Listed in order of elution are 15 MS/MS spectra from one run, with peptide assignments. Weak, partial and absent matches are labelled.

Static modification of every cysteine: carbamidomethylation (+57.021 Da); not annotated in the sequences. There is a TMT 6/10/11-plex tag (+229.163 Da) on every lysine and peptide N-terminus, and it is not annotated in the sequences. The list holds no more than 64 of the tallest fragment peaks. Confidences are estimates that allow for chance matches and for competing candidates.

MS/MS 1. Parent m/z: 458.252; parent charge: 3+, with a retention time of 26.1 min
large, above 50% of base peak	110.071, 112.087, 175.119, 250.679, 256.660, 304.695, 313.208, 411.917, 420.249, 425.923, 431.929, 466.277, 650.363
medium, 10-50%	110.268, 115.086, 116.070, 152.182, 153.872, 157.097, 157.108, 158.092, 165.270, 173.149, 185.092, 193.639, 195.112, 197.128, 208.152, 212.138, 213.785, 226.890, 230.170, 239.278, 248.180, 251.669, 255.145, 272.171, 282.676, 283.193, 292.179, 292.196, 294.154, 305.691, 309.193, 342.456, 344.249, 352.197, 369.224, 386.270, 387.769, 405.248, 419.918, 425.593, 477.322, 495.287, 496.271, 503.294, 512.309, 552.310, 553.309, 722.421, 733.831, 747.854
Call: RRT[Phospho]PSPPPR
Chance of being right: 0.99
Elemental formula: C53[13C]4H99N19[15N]O17P; Calculated monoisotopic mass: 1371.7339 Da; Source protein: Serine/arginine repetitive matrix protein 1 (SRRM1, Q8IYB3); Location: 579-587; Neutral mass: 1371.734 Da
Ions assigned:
112.087,Imm-R-NH3
157.108,y1-H2O
158.092,y1-NH3
175.119,y1
193.639,b1++
230.170,cleaved tag
255.145,y2-NH3
272.171,y2
313.208,b3-H3PO4++
352.197,y3-NH3
369.224,y3
386.270,b1
405.248,b5-H3PO4++
425.593,parent-H3PO4+++
466.277,y4
553.309,y5
650.363,y6

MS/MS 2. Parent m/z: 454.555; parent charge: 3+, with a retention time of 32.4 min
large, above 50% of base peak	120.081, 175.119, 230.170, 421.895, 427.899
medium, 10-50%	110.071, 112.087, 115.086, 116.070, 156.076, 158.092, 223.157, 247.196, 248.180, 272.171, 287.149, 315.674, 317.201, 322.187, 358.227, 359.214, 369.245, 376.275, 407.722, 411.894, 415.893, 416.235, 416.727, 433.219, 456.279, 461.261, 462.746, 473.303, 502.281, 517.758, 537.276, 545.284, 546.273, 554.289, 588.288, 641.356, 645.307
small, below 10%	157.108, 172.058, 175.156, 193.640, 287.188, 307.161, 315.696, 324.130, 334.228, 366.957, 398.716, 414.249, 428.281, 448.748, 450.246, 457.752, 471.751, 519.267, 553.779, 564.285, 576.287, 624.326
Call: RSQGS[Phospho]SQFR
Chance of being right: 0.75
Close rivals: RSQGSS[Phospho]QFR, 0.20
Source protein: Serine/threonine-protein phosphatase 2A 56 kDa regulatory subunit alpha isoform (PPP2R5A, Q15172); Location: 37-45; Neutral mass: 1360.643 Da
Ions assigned under the best match:
112.087,Imm-R-NH3
120.081,Imm-F
157.108,y1-H2O
158.092,y1-NH3
175.119,y1
193.640,b1++
230.170,cleaved tag
322.187,y2
407.722,b6-H3PO4++
421.895,parent-H3PO4+++
433.219,y3-NH3
450.246,y3
456.279,b2-NH3
471.751,b7-H3PO4++
473.303,b2
519.267,y4-H2O
537.276,y4
545.284,b8-H3PO4++
641.356,b4-NH3

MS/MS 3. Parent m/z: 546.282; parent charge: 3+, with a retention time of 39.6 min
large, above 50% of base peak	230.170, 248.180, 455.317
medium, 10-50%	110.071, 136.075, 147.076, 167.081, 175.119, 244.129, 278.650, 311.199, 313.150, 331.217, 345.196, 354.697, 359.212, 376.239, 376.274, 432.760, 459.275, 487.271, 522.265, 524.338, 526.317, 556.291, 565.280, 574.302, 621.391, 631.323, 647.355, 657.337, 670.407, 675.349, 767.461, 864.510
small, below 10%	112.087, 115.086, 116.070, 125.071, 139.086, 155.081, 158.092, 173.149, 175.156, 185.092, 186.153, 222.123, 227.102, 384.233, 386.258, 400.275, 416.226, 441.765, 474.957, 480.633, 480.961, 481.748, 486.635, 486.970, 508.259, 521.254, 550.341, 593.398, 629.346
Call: EQSTPPKS[Phospho]PQ
Chance of being right: 0.99
Elemental formula: C62[13C]8H116N15[15N]2O25P; Calculated monoisotopic mass: 1635.8275 Da; Source protein: La-related protein 4B (LARP4B, Q92615); Location: 729-738; Neutral mass: 1635.824 Da
Ions assigned:
147.076,y1
227.102,y2-NH3
230.170,cleaved tag
244.129,y2
313.150,y3-H3PO4
331.217,a1
359.212,b1
384.233,y5-H3PO4++
432.760,y6-H3PO4++
459.275,a2
481.748,y6++
487.271,b2
556.291,b3-H2O
574.302,b3
647.355,a4
657.337,b4-H2O
670.407,y4-H3PO4
675.349,b4
767.461,y5-H3PO4
864.510,y6-H3PO4

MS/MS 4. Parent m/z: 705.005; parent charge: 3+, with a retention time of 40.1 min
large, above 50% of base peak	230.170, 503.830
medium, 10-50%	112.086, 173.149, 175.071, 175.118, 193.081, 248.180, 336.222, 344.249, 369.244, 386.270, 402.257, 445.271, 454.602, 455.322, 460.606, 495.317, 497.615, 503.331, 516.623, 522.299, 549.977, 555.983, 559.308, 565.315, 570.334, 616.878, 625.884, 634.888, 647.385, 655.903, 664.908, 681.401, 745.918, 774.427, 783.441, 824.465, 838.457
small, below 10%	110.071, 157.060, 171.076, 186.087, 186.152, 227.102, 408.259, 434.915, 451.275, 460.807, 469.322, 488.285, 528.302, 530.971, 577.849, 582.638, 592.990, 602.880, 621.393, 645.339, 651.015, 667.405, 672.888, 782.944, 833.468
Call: RPPKS[Phospho]PEEEGQM[Oxidation]SS
Chance of being right: 0.99
Elemental formula: C79[13C]8H144N21[15N]2O33PS; Calculated monoisotopic mass: 2111.9964 Da; Source protein: Serine/arginine-rich splicing factor 8 (SRSF8, Q9BRL6); Location: 269-282; Neutral mass: 2111.993 Da
Ions assigned:
112.086,Imm-R-NH3
175.071,y2-H2O
193.081,y2
230.170,cleaved tag
386.270,b1
455.322,a2
460.807,b4-NH3++
469.322,b4++
503.830,b5-H3PO4++
616.878,b7-H3PO4++
681.401,b8-H3PO4++
745.918,b9-H3PO4++
774.427,b10-H3PO4++
838.457,b11-H3PO4++

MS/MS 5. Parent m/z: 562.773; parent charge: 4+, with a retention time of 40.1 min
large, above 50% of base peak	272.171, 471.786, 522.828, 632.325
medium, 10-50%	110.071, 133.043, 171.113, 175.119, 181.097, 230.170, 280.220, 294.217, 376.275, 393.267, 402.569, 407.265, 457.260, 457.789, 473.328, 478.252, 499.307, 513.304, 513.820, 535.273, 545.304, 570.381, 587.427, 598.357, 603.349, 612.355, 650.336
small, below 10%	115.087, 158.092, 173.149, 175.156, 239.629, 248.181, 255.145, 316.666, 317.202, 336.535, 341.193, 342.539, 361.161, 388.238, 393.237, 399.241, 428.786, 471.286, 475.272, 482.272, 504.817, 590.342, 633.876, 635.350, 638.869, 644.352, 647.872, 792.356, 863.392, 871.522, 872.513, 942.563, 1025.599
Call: KPEEM[Oxidation]PTACPGHS[Phospho]PR
Chance of being right: 0.99
Elemental formula: C86[13C]8H153N24[15N]2O31PS2; Calculated monoisotopic mass: 2247.0583 Da; Source protein: SWI/SNF-related matrix-associated actin-dependent regulator of chromatin subfamily A-like protein 1 (SMARCAL1, Q9NZC9); Location: 100-114; Neutral mass: 2247.063 Da
Ions assigned:
110.071,Imm-H
133.043,Imm-C(cam)
158.092,y1-NH3
175.119,y1
230.170,cleaved tag
239.629,y4-H3PO4++
255.145,y2-NH3
272.171,y2
294.217,b1++
316.666,y6-H3PO4++
341.193,y3-H3PO4
407.265,b3++
471.786,b4++
478.252,y4-H3PO4
535.273,y5-H3PO4
545.304,b5++
587.427,b1
632.325,y6-H3PO4
635.350,b7-H2O++
644.352,b7++
792.356,y7-H3PO4
863.392,y8-H3PO4
942.563,b4
1025.599,b5-CH4SO

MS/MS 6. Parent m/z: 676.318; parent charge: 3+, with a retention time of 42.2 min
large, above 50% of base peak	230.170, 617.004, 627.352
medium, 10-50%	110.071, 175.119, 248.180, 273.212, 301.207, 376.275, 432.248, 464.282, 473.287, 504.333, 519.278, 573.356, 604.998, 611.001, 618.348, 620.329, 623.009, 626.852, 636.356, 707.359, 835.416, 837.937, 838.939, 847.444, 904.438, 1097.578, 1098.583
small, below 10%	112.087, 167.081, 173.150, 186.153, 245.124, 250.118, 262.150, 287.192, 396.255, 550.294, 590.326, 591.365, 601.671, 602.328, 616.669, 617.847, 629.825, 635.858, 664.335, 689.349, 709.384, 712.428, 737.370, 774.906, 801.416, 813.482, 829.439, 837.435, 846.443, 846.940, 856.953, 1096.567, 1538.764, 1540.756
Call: AMSTSQS[Phospho]PTRS[Phospho]QK
Chance of being right: 0.50
Close rivals: AMSTSQS[Phospho]PT[Phospho]RSQK, 0.45
Source protein: Zinc finger protein with KRAB and SCAN domains 8 (ZKSCAN8, Q15776); Location: 187-199; Neutral mass: 2025.932 Da
Ions assigned under the best match:
112.087,Imm-R-NH3
230.170,cleaved tag
273.212,a1
301.207,b1
376.275,y1
432.248,b2
464.282,y6-H3PO4++
504.333,y2
519.278,b3
573.356,y3-H3PO4
620.329,b4
629.825,b10-H3PO4++
689.349,b5-H2O
707.359,b5
835.416,b6
904.438,b7-H3PO4

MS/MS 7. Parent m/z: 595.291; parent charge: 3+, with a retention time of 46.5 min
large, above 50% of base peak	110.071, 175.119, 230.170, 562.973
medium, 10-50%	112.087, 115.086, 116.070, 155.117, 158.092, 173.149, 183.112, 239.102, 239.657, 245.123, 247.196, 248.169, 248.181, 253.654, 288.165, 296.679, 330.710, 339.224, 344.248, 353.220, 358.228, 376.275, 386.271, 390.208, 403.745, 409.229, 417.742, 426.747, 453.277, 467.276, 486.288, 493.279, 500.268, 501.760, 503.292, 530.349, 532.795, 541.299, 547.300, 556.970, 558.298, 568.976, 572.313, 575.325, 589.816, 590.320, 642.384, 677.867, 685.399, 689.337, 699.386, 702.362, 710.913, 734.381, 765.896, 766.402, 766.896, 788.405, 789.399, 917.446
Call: RHS[Phospho]LEVMNSM[Oxidation]VR
Chance of being right: 0.95
Elemental formula: C67[13C]4H124N22[15N]O24PS2; Calculated monoisotopic mass: 1782.8473 Da; Source protein: Tyrosine-protein phosphatase non-receptor type 14 (PTPN14, Q15678); Location: 640-651; Neutral mass: 1782.851 Da
Ions assigned:
110.071,Imm-H
112.087,Imm-R-NH3
158.092,y1-NH3
175.119,y1
230.170,cleaved tag
253.654,b2-NH3++
296.679,b3-H3PO4++
353.220,b4-H3PO4++
386.271,b1
417.742,b5-H3PO4++
467.276,b6-H3PO4++
532.795,b7-H3PO4++
558.298,y5-CH4SO
589.816,b8-H3PO4++
590.320,b8-H3PO4++ 13C
689.337,y6-CH4SO
788.405,y7-CH4SO
917.446,y8-CH4SO

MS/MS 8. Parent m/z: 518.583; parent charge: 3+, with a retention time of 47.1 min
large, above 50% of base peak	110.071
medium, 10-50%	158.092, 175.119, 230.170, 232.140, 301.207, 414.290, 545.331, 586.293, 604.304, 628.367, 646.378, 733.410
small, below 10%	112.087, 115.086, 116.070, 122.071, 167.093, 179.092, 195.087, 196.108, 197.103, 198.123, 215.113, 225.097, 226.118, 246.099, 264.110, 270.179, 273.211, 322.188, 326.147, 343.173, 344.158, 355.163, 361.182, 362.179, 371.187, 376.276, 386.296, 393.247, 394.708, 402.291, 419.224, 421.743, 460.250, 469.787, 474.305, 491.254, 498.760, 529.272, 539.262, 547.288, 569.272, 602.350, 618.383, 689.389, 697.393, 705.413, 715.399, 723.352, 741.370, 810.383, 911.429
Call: ALMTSHGS[Phospho]VEGR
Chance of being right: 0.98
Elemental formula: C58[13C]4H106N18[15N]O23PS; Calculated monoisotopic mass: 1552.7272 Da; Source protein: Protein ECT2 (ECT2, Q9H8V3); Location: 854-865; Neutral mass: 1552.727 Da
Ions assigned:
110.071,Imm-H
112.087,Imm-R-NH3
158.092,y1-NH3
167.093,int HG-CO
175.119,y1
195.087,int HG
197.103,int SH-CO
215.113,y2-NH3
225.097,int SH
230.170,cleaved tag
232.140,y2
273.211,a1
301.207,b1
326.147,int TSH
343.173,y3-H2O
344.158,y3-NH3
361.182,y3
362.179,y7-H3PO4++
386.296,a2
414.290,b2
460.250,y4
498.760,b8-H3PO4++
529.272,y5-H3PO4
545.331,b3
586.293,y6-H3PO4
618.383,a4
628.367,b4-H2O
646.378,b4
705.413,a5
715.399,b5-H2O
723.352,y7-H3PO4
733.410,b5
810.383,y8-H3PO4
911.429,y9-H3PO4

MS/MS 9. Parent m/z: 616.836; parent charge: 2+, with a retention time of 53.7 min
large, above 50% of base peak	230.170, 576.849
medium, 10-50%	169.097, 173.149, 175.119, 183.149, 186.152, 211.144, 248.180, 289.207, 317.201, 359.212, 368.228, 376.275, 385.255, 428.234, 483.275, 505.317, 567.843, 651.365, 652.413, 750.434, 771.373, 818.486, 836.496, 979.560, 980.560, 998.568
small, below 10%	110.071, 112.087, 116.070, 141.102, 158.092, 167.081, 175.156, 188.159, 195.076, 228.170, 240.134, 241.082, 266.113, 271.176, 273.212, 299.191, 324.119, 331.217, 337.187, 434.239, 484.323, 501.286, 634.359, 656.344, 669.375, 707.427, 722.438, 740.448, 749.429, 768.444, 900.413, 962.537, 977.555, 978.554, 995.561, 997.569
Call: SPS[Phospho]PAVPLR
Chance of being right: 0.95
Close rivals: S[Phospho]PSPAVPLR, 0.05
Elemental formula: C49[13C]4H91N13[15N]O17P; Calculated monoisotopic mass: 1231.6529 Da; Source protein: Nuclear factor related to kappa-B-binding protein (NFRKB, Q6P4R8); Location: 226-234; Neutral mass: 1231.657 Da
Ions assigned under the best match:
112.087,Imm-R-NH3
158.092,y1-NH3
175.119,y1
230.170,cleaved tag
271.176,y2-NH3
289.207,a1
317.201,b1
368.228,y3-NH3
385.255,y3
483.275,b3-H3PO4
484.323,y4
567.843,parent-H3PO4++
651.365,b5-H3PO4
652.413,y6
750.434,b6-H3PO4
818.486,y8-H3PO4

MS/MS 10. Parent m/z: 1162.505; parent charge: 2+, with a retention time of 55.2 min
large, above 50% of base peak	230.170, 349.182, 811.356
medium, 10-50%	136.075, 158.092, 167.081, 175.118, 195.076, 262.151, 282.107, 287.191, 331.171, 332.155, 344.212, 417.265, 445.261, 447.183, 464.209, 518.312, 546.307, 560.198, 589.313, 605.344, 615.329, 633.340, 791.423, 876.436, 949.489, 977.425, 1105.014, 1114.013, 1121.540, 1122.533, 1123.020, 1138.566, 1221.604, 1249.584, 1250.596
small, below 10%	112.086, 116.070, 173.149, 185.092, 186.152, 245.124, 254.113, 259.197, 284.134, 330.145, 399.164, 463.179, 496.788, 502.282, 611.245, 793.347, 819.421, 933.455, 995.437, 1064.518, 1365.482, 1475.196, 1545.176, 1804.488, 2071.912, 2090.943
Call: GGTTSWGTSGQPS[Phospho]PSYDSSR
Chance of being right: 0.98
Elemental formula: C91[13C]4H144N26[15N]O39P; Calculated monoisotopic mass: 2322.9957 Da; Source protein: Transcription factor 12 (TCF12, Q99081); Location: 55-74; Neutral mass: 2322.995 Da
Ions assigned:
112.086,Imm-R-NH3
136.075,Imm-Y
158.092,y1-NH3
167.081,int PS-H2O
175.118,y1
185.092,int PS
230.170,cleaved tag
245.124,y2-NH3
259.197,a1
262.151,y2
287.191,b1
331.171,y3-H2O
332.155,y3-NH3
344.212,b2
349.182,y3
417.265,a3
445.261,b3
447.183,y4-NH3
463.179,int PSYD
464.209,y4
518.312,a4
546.307,b4
605.344,a5
615.329,b5-H2O
633.340,b5
791.423,a6
793.347,y7-H2O
811.356,y7
819.421,b6
876.436,b7
977.425,y9-H3PO4
1064.518,b9
1121.540,b10

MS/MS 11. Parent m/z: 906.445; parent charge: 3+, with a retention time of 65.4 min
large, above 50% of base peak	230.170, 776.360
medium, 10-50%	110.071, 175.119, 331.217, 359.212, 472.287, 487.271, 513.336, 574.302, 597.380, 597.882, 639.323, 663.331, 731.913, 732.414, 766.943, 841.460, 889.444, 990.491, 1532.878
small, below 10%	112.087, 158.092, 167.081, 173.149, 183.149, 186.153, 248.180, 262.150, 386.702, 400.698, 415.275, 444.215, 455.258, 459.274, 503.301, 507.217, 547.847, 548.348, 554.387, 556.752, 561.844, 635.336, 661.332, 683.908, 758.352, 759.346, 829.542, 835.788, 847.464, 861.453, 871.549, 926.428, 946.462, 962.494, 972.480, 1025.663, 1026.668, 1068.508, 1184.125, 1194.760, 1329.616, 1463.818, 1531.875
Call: EQSSDLTPS[Phospho]GDVS[Phospho]PVKPLSR
Chance of being right: 0.90
Close rivals: EQSSDLT[Phospho]PSGDVS[Phospho]PVKPLSR, 0.10
Elemental formula: C104[13C]8H189N27[15N]2O44P2; Calculated monoisotopic mass: 2716.3128 Da; Source protein: Microprocessor complex subunit DGCR8 (DGCR8, Q8WYQ5); Location: 365-384; Neutral mass: 2716.313 Da
Ions assigned under the best match:
112.087,Imm-R-NH3
158.092,y1-NH3
175.119,y1
230.170,cleaved tag
262.150,y2
331.217,a1
359.212,b1
415.275,y5++
455.258,y4-NH3
459.274,a2
472.287,y4
487.271,b2
513.336,y7++
547.847,y8-H3PO4++
548.348,y8-H3PO4++ 13C
554.387,int PVK
574.302,b3
597.380,y9-H3PO4++
597.882,y9-H3PO4++ 13C
661.332,b4
758.352,b5-H2O
776.360,b5
829.542,y5
861.453,a6
889.444,b6
962.494,a7
972.480,b7-H2O
990.491,b7
1025.663,y7
1026.668,y7 13C

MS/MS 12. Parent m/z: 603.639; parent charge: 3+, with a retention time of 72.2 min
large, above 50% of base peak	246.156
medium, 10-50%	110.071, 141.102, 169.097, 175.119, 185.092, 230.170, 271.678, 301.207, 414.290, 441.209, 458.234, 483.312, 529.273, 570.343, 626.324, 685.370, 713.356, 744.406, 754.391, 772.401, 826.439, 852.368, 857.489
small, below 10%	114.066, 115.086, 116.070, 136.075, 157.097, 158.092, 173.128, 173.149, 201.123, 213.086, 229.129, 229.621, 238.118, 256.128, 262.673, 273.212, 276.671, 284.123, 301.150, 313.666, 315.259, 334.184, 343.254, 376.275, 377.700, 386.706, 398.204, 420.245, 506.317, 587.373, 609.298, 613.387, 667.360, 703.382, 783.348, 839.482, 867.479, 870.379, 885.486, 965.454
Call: ALS[Phospho]SDSILSPAPDAR
Chance of being right: 0.70
Close rivals: ALSS[Phospho]DSILSPAPDAR, 0.30
Source protein: Mitotic interactor and substrate of PLK1 (MISP, Q8IVT2); Location: 392-406; Neutral mass: 1807.895 Da
Ions assigned under the best match:
141.102,int PA-CO
157.097,int SP-CO
158.092,y1-NH3
169.097,int PA
173.128,int SI-CO
175.119,y1
185.092,int SP
201.123,int SI
213.086,int PD
229.129,y2-NH3
229.621,y4++
230.170,cleaved tag
238.118,int SPA-H2O
246.156,y2
256.128,int SPA
273.212,a1
284.123,int APD
301.207,b1
313.666,y6++
414.290,b2
441.209,y4-NH3
458.234,y4
483.312,b3-H3PO4
529.273,y5
570.343,b4-H3PO4
609.298,y6-NH3
626.324,y6
685.370,b5-H3PO4
713.356,y7
772.401,b6-H3PO4
783.348,b5
826.439,y8
852.368,b6-H2O
870.379,b6
885.486,b7-H3PO4
965.454,b7-H2O

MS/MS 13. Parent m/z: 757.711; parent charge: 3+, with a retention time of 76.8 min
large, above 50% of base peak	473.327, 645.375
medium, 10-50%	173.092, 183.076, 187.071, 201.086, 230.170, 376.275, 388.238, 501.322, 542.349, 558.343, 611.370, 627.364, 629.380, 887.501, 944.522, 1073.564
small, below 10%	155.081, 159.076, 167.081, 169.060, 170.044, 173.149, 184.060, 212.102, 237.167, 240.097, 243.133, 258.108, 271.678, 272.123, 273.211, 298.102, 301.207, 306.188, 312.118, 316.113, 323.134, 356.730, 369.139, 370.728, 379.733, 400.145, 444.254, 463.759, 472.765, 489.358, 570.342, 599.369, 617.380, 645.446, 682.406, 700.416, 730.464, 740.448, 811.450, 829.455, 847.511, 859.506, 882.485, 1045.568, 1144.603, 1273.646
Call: ASLGSLEGEAEAEASS[Phospho]PK
Chance of being right: 0.99
Elemental formula: C87[13C]8H158N21[15N]2O38P; Calculated monoisotopic mass: 2270.1085 Da; Source protein: Neuroblast differentiation-associated protein AHNAK (AHNAK, Q09666); Location: 5748-5765; Neutral mass: 2270.111 Da
Ions assigned:
159.076,int AS
169.060,int EG-H2O
173.092,int EA-CO
183.076,int EA-H2O
187.071,int EG
201.086,int EA
230.170,cleaved tag
237.167,y2++
240.097,int GEA-H2O
243.133,int LE
258.108,int GEA
271.678,y3-H3PO4++
272.123,int AEA
273.211,a1
298.102,int EGE-H2O
301.207,b1
316.113,int EGE
376.275,y1
388.238,b2
473.327,y2
501.322,b3
542.349,y3-H3PO4
558.343,b4
617.380,a5
627.364,b5-H2O
629.380,y4-H3PO4
645.375,b5
700.416,y5-H3PO4
740.448,b6-H2O
829.455,y6-H3PO4
859.506,a7
887.501,b7
944.522,b8
1045.568,a9
1073.564,b9
1144.603,b10
1273.646,b11

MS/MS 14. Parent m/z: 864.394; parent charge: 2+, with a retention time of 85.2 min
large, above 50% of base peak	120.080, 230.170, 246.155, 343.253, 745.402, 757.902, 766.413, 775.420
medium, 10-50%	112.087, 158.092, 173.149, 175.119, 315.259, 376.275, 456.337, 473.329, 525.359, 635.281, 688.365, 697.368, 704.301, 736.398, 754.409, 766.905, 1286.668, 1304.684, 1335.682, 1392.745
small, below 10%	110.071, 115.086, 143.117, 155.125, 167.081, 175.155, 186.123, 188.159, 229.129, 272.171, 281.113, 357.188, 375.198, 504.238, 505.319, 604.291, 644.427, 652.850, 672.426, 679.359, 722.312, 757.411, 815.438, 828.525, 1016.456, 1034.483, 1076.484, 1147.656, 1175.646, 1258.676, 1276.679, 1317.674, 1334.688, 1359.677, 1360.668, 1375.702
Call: LLS[Phospho]FRS[Phospho]MEEAR
Chance of being right: 0.99
Elemental formula: C65[13C]4H117N18[15N]O26P2S; Calculated monoisotopic mass: 1726.7718 Da; Source protein: Zinc finger ZZ-type and EF-hand domain-containing protein 1 (ZZEF1, O43149); Location: 1535-1545; Neutral mass: 1726.773 Da
Ions assigned:
112.087,Imm-R-NH3
120.080,Imm-F
158.092,y1-NH3
175.119,y1
229.129,y2-NH3
230.170,cleaved tag
246.155,y2
315.259,a1
343.253,b1
357.188,y3-H2O
375.198,y3
456.337,b2
504.238,y4
525.359,b3-H3PO4
635.281,y5
672.426,b4-H3PO4
704.301,y6-H3PO4
828.525,b5-H3PO4
1076.484,b6-NH3

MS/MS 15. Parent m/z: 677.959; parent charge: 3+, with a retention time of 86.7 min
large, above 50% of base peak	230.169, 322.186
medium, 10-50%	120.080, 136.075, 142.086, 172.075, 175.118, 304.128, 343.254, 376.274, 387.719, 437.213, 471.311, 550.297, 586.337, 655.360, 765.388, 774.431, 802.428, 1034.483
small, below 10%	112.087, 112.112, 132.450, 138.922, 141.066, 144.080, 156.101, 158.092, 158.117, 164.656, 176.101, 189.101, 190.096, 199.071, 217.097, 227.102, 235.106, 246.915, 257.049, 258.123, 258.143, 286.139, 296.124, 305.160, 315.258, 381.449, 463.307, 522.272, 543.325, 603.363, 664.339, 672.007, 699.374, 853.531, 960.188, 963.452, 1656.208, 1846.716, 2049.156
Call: LQDS[Phospho]FAS[Phospho]ETNLDFR
Chance of being right: 0.98
Elemental formula: C79[13C]4H129N20[15N]O34P2; Calculated monoisotopic mass: 2030.8591 Da; Source protein: Nuclear pore complex protein Nup205 (NUP205, Q92621); Location: 1936-1949; Neutral mass: 2030.855 Da
Ions assigned:
112.087,Imm-R-NH3
120.080,Imm-F
158.092,y1-NH3
175.118,y1
230.169,cleaved tag
305.160,y2-NH3
315.258,a1
322.186,y2
343.254,b1
437.213,y3
471.311,b2
550.297,y4
586.337,b3
655.360,b4-H3PO4
664.339,y5
765.388,y6
802.428,b5-H3PO4
963.452,y8-H3PO4
1034.483,y9-H3PO4

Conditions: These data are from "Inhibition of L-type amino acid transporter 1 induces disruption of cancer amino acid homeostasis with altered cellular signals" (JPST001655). Derived from Homo sapiens. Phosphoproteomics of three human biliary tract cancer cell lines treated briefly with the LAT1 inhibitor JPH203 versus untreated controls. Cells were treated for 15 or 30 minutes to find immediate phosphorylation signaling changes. Recorded for this sample: material: biliary tract cancer cells; strain: KKU-100; time: 15 min; extract: Fe(III)-IMAC phosphopeptide enrichment. The digesting enzyme was trypsin. Spectrometer: Q Exactive.